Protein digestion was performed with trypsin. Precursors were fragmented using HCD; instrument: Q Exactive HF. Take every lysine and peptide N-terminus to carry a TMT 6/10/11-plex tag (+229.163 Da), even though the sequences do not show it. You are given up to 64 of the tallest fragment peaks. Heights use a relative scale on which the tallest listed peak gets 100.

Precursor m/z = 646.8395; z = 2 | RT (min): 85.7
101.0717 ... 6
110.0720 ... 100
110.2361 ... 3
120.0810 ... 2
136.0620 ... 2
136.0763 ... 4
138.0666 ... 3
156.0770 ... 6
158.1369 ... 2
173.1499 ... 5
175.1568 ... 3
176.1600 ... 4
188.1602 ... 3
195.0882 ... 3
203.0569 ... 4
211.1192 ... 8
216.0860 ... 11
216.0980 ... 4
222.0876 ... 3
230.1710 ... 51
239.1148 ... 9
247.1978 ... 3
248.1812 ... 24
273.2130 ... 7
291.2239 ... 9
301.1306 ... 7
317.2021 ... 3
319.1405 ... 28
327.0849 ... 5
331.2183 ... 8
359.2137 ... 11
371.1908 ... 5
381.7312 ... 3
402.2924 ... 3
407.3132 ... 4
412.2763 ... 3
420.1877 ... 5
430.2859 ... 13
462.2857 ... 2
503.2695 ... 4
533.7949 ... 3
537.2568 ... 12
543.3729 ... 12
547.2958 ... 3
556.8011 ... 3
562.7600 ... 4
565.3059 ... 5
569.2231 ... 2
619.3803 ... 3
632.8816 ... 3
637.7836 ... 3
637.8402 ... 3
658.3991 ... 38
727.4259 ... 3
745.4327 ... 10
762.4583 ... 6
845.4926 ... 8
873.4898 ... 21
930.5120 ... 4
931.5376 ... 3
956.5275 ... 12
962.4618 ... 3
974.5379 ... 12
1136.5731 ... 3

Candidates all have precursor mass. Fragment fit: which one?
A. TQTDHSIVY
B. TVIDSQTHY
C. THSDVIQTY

B (TVIDSQTHY). The b and y ions that match come to 2 for A, 10 for B and 2 for C.

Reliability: secure, 99%
Fragment assignments: y2 (319.1405), y3 (420.1877), y8 (962.4618), b1 (331.2183), b2 (430.2859), b3 (543.3729), b4 (658.3991), b5 (745.4327), b6 (873.4898), b7 (974.5379), y2-H2O (301.1306), b2-H2O (412.2763), b5-H2O (727.4259), b7-H2O (956.5275), b8-H2O(2+) (547.2958), a2 (402.2924), a6 (845.4926), precursor-H2O(2+) (637.8402), int(TH-CO) (211.1192), int(SQ) (216.0980), int(TH) (239.1148), Imm-Q (101.0717), Imm-H (110.0720), Imm-Y (136.0763), whole tag (230.1710)